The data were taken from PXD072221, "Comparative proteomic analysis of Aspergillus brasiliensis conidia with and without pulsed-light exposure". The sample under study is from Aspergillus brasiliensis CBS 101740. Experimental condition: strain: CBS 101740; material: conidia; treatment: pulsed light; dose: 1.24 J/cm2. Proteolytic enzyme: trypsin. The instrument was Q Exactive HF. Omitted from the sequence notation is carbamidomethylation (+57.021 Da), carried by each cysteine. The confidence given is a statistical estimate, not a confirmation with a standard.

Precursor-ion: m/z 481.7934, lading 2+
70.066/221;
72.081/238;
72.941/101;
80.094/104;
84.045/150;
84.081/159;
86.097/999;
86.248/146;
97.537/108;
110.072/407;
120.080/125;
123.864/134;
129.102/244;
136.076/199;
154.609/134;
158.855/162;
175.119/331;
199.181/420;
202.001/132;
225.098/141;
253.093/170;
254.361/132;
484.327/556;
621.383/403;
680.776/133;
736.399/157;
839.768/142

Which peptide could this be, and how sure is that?
LIDHPVIR [95%]

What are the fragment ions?
70.066 [Imm-P], 72.081 [Imm-V], 86.097 [Imm-L/I], 110.072 [Imm-H], 175.119 [y1], 199.181 [a2], 225.098 [internal DH-CO], 253.093 [internal DH], 484.327 [y4], 621.383 [y5], 736.399 [y6]

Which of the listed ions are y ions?
y1, y4, y5 and y6.

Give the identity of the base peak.
That's Imm-L/I at m/z 86.097, in other words the immonium ion of leucine or isoleucine.